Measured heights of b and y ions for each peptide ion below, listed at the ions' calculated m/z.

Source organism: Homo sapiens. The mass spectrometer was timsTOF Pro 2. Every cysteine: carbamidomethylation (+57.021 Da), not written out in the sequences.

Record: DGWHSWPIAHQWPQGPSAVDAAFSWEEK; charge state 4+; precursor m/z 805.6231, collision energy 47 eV
[
> mass_to_charge:385.156 height:17 label:b6^2
> mass_to_charge:405.198 height:70 label:y3
> mass_to_charge:490.225 height:79 label:b8^2
> mass_to_charge:496.194 height:8 label:b4
> mass_to_charge:583.226 height:64 label:b5
> mass_to_charge:591.277 height:33 label:y4
> mass_to_charge:658.302 height:79 label:b11^2
> mass_to_charge:678.309 height:60 label:y5
> mass_to_charge:751.342 height:64 label:b12^2
> mass_to_charge:769.305 height:38 label:b6
> mass_to_charge:799.868 height:21 label:b13^2
> mass_to_charge:825.378 height:44 label:y6
> mass_to_charge:863.897 height:69 label:b14^2
> mass_to_charge:892.408 height:83 label:b15^2
> mass_to_charge:896.415 height:69 label:y7
> mass_to_charge:967.452 height:98 label:y8
> mass_to_charge:979.442 height:36 label:b8
> mass_to_charge:984.450 height:96 label:b17^2
> mass_to_charge:1019.969 height:100 label:b18^2
> mass_to_charge:1050.479 height:27 label:b9
> mass_to_charge:1069.503 height:50 label:b19^2
> mass_to_charge:1082.479 height:75 label:y9
> mass_to_charge:1127.017 height:72 label:b20^2
> mass_to_charge:1162.535 height:42 label:b21^2
> mass_to_charge:1177.564 height:46 label:y21^2
> mass_to_charge:1181.547 height:53 label:y10
> mass_to_charge:1187.538 height:50 label:b10
> mass_to_charge:1252.584 height:38 label:y11
> mass_to_charge:1315.104 height:35 label:b24^2
> mass_to_charge:1315.597 height:55 label:b11
> mass_to_charge:1339.616 height:58 label:y12
> mass_to_charge:1493.691 height:41 label:y14
> mass_to_charge:1501.676 height:38 label:b12
> mass_to_charge:1726.787 height:69 label:b14
]

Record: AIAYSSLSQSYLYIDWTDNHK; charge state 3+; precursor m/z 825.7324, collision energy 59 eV
[
> mass_to_charge:284.172 height:83 label:y2
> mass_to_charge:398.215 height:54 label:y3
> mass_to_charge:614.289 height:59 label:y5
> mass_to_charge:734.349 height:74 label:y11^2
> mass_to_charge:800.369 height:100 label:y6
> mass_to_charge:915.396 height:61 label:y7
> mass_to_charge:1028.480 height:19 label:y8
> mass_to_charge:1191.543 height:52 label:y9
> mass_to_charge:1554.722 height:39 label:y12
> mass_to_charge:1682.781 height:49 label:y13
]

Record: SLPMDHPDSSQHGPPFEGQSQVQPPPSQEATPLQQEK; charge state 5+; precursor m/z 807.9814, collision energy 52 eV
[
> mass_to_charge:404.214 height:35 label:y3
> mass_to_charge:532.273 height:38 label:y4
> mass_to_charge:645.357 height:25 label:y5
> mass_to_charge:678.344 height:53 label:y12^2
> mass_to_charge:681.302 height:69 label:b6
> mass_to_charge:726.870 height:62 label:y13^2
> mass_to_charge:742.409 height:100 label:y6
> mass_to_charge:743.823 height:44 label:b14^2
> mass_to_charge:778.355 height:18 label:b7
> mass_to_charge:839.426 height:79 label:y15^2
> mass_to_charge:843.457 height:49 label:y7
> mass_to_charge:914.494 height:36 label:y8
> mass_to_charge:930.404 height:56 label:b17^2
> mass_to_charge:958.915 height:17 label:b18^2
> mass_to_charge:980.414 height:47 label:b9
> mass_to_charge:1043.537 height:32 label:y9
> mass_to_charge:1066.461 height:47 label:b20^2
> mass_to_charge:1067.446 height:13 label:b10
> mass_to_charge:1130.490 height:43 label:b21^2
> mass_to_charge:1153.567 height:26 label:y21^2
> mass_to_charge:1171.595 height:23 label:y10
> mass_to_charge:1195.505 height:26 label:b11
> mass_to_charge:1244.053 height:28 label:b23^2
> mass_to_charge:1258.627 height:33 label:y11
> mass_to_charge:1332.564 height:52 label:b12
> mass_to_charge:1355.680 height:34 label:y12
> mass_to_charge:1389.585 height:40 label:b13
> mass_to_charge:1452.733 height:22 label:y13
> mass_to_charge:1485.223 height:6 label:y27^2
]

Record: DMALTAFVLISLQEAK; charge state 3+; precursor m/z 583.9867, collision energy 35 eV
[
> mass_to_charge:347.193 height:60 label:y3
> mass_to_charge:431.196 height:74 label:b4
> mass_to_charge:532.244 height:50 label:b5
> mass_to_charge:588.335 height:47 label:y5
> mass_to_charge:603.281 height:35 label:b6
> mass_to_charge:675.367 height:65 label:y6
> mass_to_charge:788.451 height:100 label:y7
> mass_to_charge:849.417 height:69 label:b8
> mass_to_charge:901.535 height:57 label:y8
> mass_to_charge:1000.604 height:56 label:y9
> mass_to_charge:1147.672 height:24 label:y10
> mass_to_charge:1319.757 height:69 label:y12
]

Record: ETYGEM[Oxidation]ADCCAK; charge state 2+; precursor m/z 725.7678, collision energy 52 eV
[
> mass_to_charge:378.181 height:48 label:y3
> mass_to_charge:451.182 height:42 label:b4
> mass_to_charge:538.211 height:100 label:y4
> mass_to_charge:653.238 height:43 label:y5
> mass_to_charge:724.275 height:35 label:y6
> mass_to_charge:727.260 height:38 label:b6
> mass_to_charge:871.311 height:96 label:y7
> mass_to_charge:1000.353 height:30 label:y8
> mass_to_charge:1057.375 height:49 label:y9
> mass_to_charge:1220.438 height:32 label:y10
]

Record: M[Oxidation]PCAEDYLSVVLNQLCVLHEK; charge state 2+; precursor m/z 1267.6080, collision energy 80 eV
[
> mass_to_charge:405.126 height:88 label:b3
> mass_to_charge:476.163 height:88 label:b4
> mass_to_charge:605.206 height:14 label:b5
> mass_to_charge:625.367 height:39 label:y5
> mass_to_charge:720.233 height:71 label:b6
> mass_to_charge:785.397 height:54 label:y6
> mass_to_charge:883.296 height:45 label:b7
> mass_to_charge:898.482 height:43 label:y7
> mass_to_charge:1026.540 height:70 label:y8
> mass_to_charge:1083.412 height:26 label:b9
> mass_to_charge:1140.583 height:68 label:y9
> mass_to_charge:1182.481 height:11 label:b10
> mass_to_charge:1253.667 height:100 label:y10
> mass_to_charge:1352.735 height:41 label:y11
> mass_to_charge:1394.633 height:49 label:b12
> mass_to_charge:1538.836 height:49 label:y13
> mass_to_charge:1651.920 height:10 label:y14
> mass_to_charge:1814.983 height:11 label:y15
> mass_to_charge:1930.010 height:20 label:y16
]

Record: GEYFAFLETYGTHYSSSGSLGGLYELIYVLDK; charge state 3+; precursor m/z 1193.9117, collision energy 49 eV
[
> mass_to_charge:350.135 height:61 label:b3
> mass_to_charge:568.240 height:70 label:b5
> mass_to_charge:637.356 height:42 label:y5
> mass_to_charge:715.309 height:39 label:b6
> mass_to_charge:828.393 height:54 label:b7
> mass_to_charge:863.524 height:37 label:y7
> mass_to_charge:863.967 height:85 label:y16^2
> mass_to_charge:950.999 height:69 label:y18^2
> mass_to_charge:992.566 height:50 label:y8
> mass_to_charge:999.431 height:94 label:b18^2
> mass_to_charge:1032.530 height:58 label:y19^2
> mass_to_charge:1042.947 height:54 label:b19^2
> mass_to_charge:1058.483 height:54 label:b9
> mass_to_charge:1099.489 height:73 label:b20^2
> mass_to_charge:1101.060 height:78 label:y20^2
> mass_to_charge:1128.000 height:67 label:b21^2
> mass_to_charge:1155.630 height:87 label:y9
> mass_to_charge:1156.511 height:62 label:b22^2
> mass_to_charge:1180.094 height:38 label:y22^2
> mass_to_charge:1213.053 height:51 label:b23^2
> mass_to_charge:1221.546 height:63 label:b10
> mass_to_charge:1261.626 height:29 label:y23^2
> mass_to_charge:1294.584 height:61 label:b24^2
> mass_to_charge:1312.150 height:73 label:y24^2
> mass_to_charge:1325.735 height:51 label:y11
> mass_to_charge:1359.106 height:79 label:b25^2
> mass_to_charge:1376.671 height:66 label:y25^2
> mass_to_charge:1382.757 height:81 label:y12
> mass_to_charge:1415.648 height:58 label:b26^2
> mass_to_charge:1433.213 height:30 label:y26^2
> mass_to_charge:1472.190 height:35 label:b27^2
> mass_to_charge:1495.841 height:100 label:y13
> mass_to_charge:1506.747 height:74 label:y27^2
> mass_to_charge:1516.674 height:39 label:b13
> mass_to_charge:1542.266 height:56 label:y28^2
> mass_to_charge:1582.873 height:12 label:y14
> mass_to_charge:1603.256 height:63 label:b29^2
> mass_to_charge:1615.800 height:78 label:y29^2
> mass_to_charge:1639.894 height:53 label:y15
> mass_to_charge:1726.926 height:60 label:y16
> mass_to_charge:1940.834 height:9 label:b17
]

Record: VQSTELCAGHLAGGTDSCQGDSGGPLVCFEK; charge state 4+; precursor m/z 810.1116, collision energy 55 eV
[
> mass_to_charge:276.155 height:41 label:y2
> mass_to_charge:398.207 height:22 label:y6^2
> mass_to_charge:416.214 height:41 label:b4
> mass_to_charge:423.224 height:33 label:y3
> mass_to_charge:542.248 height:34 label:b10^2
> mass_to_charge:545.257 height:35 label:b5
> mass_to_charge:583.254 height:100 label:y4
> mass_to_charge:658.341 height:17 label:b6
> mass_to_charge:682.323 height:89 label:y5
> mass_to_charge:691.330 height:5 label:b14^2
> mass_to_charge:697.324 height:21 label:y13^2
> mass_to_charge:741.854 height:25 label:b15^2
> mass_to_charge:777.340 height:22 label:y14^2
> mass_to_charge:795.407 height:32 label:y6
> mass_to_charge:818.371 height:8 label:b7
> mass_to_charge:889.408 height:17 label:b8
> mass_to_charge:892.460 height:42 label:y7
> mass_to_charge:946.430 height:29 label:b9
> mass_to_charge:949.481 height:41 label:y8
> mass_to_charge:957.404 height:31 label:y18^2
> mass_to_charge:1006.503 height:28 label:y9
> mass_to_charge:1015.439 height:21 label:b20^2
> mass_to_charge:1072.952 height:26 label:b21^2
> mass_to_charge:1083.489 height:11 label:b10
> mass_to_charge:1093.535 height:22 label:y10
> mass_to_charge:1196.573 height:15 label:b11
> mass_to_charge:1208.562 height:20 label:y11
> mass_to_charge:1210.534 height:8 label:y24^2
> mass_to_charge:1265.583 height:32 label:y12
> mass_to_charge:1267.610 height:30 label:b12
> mass_to_charge:1278.558 height:24 label:b26^2
> mass_to_charge:1324.631 height:52 label:b13
> mass_to_charge:1381.653 height:23 label:b14
> mass_to_charge:1393.642 height:9 label:y13
> mass_to_charge:1481.642 height:23 label:b29^2
> mass_to_charge:1482.701 height:25 label:b15
> mass_to_charge:1505.652 height:24 label:y29^2
> mass_to_charge:1553.672 height:15 label:y14
> mass_to_charge:1569.682 height:4 label:y30^2
> mass_to_charge:1597.728 height:22 label:b16
> mass_to_charge:1684.760 height:11 label:b17
> mass_to_charge:1856.779 height:30 label:y17
]